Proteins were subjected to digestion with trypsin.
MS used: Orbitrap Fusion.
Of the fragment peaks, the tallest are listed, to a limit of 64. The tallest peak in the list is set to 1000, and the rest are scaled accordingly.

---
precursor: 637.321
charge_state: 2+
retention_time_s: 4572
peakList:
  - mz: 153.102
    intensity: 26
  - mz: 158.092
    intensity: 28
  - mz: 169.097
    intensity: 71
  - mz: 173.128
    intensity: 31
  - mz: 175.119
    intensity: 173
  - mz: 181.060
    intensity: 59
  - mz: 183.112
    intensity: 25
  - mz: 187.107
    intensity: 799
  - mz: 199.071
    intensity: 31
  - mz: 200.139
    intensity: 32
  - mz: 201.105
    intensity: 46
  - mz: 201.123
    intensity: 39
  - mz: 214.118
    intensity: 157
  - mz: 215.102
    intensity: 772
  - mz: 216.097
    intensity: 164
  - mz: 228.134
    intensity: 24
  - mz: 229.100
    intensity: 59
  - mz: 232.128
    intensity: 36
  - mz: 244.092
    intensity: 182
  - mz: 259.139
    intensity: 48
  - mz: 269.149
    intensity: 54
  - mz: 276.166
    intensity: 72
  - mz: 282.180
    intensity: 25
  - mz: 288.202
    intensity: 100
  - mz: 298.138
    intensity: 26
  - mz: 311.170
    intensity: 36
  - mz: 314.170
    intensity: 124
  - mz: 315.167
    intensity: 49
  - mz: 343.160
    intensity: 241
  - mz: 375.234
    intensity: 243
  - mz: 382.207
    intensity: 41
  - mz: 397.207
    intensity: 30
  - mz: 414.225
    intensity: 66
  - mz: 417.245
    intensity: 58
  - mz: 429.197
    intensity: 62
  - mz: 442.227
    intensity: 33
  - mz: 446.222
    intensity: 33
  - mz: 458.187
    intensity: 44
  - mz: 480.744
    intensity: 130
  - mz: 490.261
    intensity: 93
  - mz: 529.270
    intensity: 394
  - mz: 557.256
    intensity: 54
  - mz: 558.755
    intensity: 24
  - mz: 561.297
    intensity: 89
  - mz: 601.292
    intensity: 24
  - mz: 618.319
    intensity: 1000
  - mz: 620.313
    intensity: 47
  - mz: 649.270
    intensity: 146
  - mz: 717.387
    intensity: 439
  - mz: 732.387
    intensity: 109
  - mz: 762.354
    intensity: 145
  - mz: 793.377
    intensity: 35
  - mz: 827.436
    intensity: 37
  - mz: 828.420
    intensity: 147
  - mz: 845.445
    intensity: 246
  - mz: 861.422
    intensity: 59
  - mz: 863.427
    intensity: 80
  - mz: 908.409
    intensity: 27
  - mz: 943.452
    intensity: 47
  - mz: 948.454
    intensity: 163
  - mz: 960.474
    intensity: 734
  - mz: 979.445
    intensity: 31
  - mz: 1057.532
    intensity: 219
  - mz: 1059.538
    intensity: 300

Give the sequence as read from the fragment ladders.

Since the precursor at m/z 637.321 has charge 2+, its neutral mass is 1272.627 Da.

y series, read from the C-terminus, beginning at water plus a proton (19.018):
y1 175.119: +156.101 = R
y2 276.166: +101.047 = T
y3 375.234: +99.068 = V
y4 490.261: +115.027 = D
y5 561.297: +71.036 = A
y6 618.319: +57.022 = G
y7 717.387: +99.068 = V
y8 845.445: +128.058 = Q
y9 960.474: +115.029 = D
y10 1059.538: +99.064 = V
Delta mass, final y ion to intact peptide (MH+): 214.10 = perhaps D + V (order unknown)

b ions, from the N-terminus, starting at a proton (1.007):
b2 215.102: +214.095 = perhaps D + V (order unknown)
b3 314.170: +99.068 = V
b4 429.197: +115.027 = D
b5 557.256: +128.059 = Q

These singly charged ions give only part of the sequence: [214.095]VDQVGADVTR.

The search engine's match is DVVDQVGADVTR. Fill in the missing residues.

The gap of 214.095 is DV, calculated 214.095.
Peptide mass: 1272.631 Da (calculated).

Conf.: very strong, 99%
Peak labels: 158.092 is y1-NH3, 173.128 is internal VT-CO, 175.119 is y1, 183.112 is internal VT-H2O, 187.107 is a2, 200.139 is internal QV-CO, 201.123 is internal VT, 215.102 is b2, 216.097 is internal DQ-CO, 228.134 is internal QV, 244.092 is internal DQ, 259.139 is y2-NH3, 276.166 is y2, 314.170 is b3, 343.160 is internal VDQ, 375.234 is y3, 414.225 is y8-H2O^2+, 429.197 is b4, 442.227 is internal VVDQ, 480.744 is y9^2+, 490.261 is y4, 557.256 is b5, 561.297 is y5, 601.292 is y6-NH3, 618.319 is y6, 717.387 is y7, 827.436 is y8-H2O, 828.420 is y8-NH3, 845.445 is y8, 943.452 is y9-NH3, 960.474 is y9, 1059.538 is y10
Likely interfering peptide: AAALSVLGC[+57.0215]GAER/2 at m/z 637.83, with 214.118 is b3, 649.270 is y6, 762.354 is y7, 861.422 is y8, 948.454 is y9